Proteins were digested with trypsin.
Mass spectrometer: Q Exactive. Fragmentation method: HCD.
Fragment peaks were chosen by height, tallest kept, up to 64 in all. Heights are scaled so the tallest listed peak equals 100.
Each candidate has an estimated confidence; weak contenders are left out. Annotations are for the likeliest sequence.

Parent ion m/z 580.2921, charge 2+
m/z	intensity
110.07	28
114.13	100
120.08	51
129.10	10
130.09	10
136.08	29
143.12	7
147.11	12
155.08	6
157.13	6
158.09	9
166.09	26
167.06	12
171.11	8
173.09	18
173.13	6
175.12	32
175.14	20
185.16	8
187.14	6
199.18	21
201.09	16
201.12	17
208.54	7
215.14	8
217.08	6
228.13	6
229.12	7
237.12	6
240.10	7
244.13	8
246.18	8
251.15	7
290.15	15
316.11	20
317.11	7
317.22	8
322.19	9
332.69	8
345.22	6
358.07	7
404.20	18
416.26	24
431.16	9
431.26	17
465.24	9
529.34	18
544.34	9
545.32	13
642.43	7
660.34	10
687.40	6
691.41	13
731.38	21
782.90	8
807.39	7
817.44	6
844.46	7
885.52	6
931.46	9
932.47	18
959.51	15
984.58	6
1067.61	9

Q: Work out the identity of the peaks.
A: 175.12: y1 | 731.38: y6 | 316.11: b3 | 173.09: a2 | 201.09: b2 | 545.32: y4 | 660.34: y5 | 158.09: y1-NH3 | 844.46: y7

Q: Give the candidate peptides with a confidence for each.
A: AEDIADAIWR (high)